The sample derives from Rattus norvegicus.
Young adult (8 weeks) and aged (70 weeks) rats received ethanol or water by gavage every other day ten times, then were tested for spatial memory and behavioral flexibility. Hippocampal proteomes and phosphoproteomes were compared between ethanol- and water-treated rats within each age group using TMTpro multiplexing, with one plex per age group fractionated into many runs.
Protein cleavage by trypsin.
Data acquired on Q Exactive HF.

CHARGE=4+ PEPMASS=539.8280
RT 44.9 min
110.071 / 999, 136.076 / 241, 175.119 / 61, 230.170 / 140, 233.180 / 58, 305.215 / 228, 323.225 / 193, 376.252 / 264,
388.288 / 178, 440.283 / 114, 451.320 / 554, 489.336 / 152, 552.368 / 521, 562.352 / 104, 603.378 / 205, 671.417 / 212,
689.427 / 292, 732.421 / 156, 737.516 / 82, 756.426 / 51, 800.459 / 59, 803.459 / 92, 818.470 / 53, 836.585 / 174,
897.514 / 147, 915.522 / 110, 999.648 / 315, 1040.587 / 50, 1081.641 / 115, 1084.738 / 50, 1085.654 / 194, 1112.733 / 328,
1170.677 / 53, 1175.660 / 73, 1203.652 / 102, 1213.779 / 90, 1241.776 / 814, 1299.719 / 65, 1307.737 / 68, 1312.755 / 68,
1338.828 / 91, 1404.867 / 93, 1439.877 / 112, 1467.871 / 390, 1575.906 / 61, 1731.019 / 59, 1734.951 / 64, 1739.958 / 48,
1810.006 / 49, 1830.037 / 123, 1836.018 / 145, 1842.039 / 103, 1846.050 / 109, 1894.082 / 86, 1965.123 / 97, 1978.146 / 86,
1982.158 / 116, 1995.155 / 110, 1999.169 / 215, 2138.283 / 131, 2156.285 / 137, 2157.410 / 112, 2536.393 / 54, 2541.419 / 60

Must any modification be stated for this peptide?
Yes, as follows: a TMTpro tag on the N-terminus, a TMTpro tag on K1 and a TMTpro tag on K10.

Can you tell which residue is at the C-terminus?
Lysine, written K.

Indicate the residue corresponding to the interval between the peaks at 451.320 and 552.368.
The interval measures 101.048 and matches threonine (T), residue mass 101.048.

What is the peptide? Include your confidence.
{"[TMTpro]-K[TMTpro]VYLEPEHTK[TMTpro]": "99%"}

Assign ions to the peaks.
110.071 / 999 [immonium H], 136.076 / 241 [immonium Y], 175.119 / 61 [?], 230.170 / 140 [?], 233.180 / 58 [?], 305.215 / 228 [intact tag], 323.225 / 193 [?], 376.252 / 264 [?],
388.288 / 178 [?], 440.283 / 114 [?], 451.320 / 554 [y1], 489.336 / 152 [?], 552.368 / 521 [y2], 562.352 / 104 [?], 603.378 / 205 [?], 671.417 / 212 [y3-H2O],
689.427 / 292 [y3], 732.421 / 156 [?], 737.516 / 82 [b1], 756.426 / 51 [?], 800.459 / 59 [y4-H2O], 803.459 / 92 [?], 818.470 / 53 [y4], 836.585 / 174 [b2],
897.514 / 147 [y5-H2O], 915.522 / 110 [y5], 999.648 / 315 [b3], 1040.587 / 50 [?], 1081.641 / 115 [?], 1084.738 / 50 [a4], 1085.654 / 194 [?], 1112.733 / 328 [b4],
1170.677 / 53 [?], 1175.660 / 73 [?], 1203.652 / 102 [?], 1213.779 / 90 [a5], 1241.776 / 814 [b5], 1299.719 / 65 [?], 1307.737 / 68 [?], 1312.755 / 68 [?],
1338.828 / 91 [b6], 1404.867 / 93 [?], 1439.877 / 112 [a7], 1467.871 / 390 [b7], 1575.906 / 61 [?], 1731.019 / 59 [?], 1734.951 / 64 [?], 1739.958 / 48 [?],
1810.006 / 49 [?], 1830.037 / 123 [?], 1836.018 / 145 [?], 1842.039 / 103 [?], 1846.050 / 109 [?], 1894.082 / 86 [?], 1965.123 / 97 [?], 1978.146 / 86 [?],
1982.158 / 116 [?], 1995.155 / 110 [?], 1999.169 / 215 [?], 2138.283 / 131 [?], 2156.285 / 137 [parent], 2157.410 / 112 [?], 2536.393 / 54 [?], 2541.419 / 60 [?]

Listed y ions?
y1, y2, y3, y4 and y5.

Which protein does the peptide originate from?
MOB kinase activator 2 (Mob2, A0ABK0LBN8), residues 70 to 79; the same sequence is also encoded elsewhere (other genes: 1).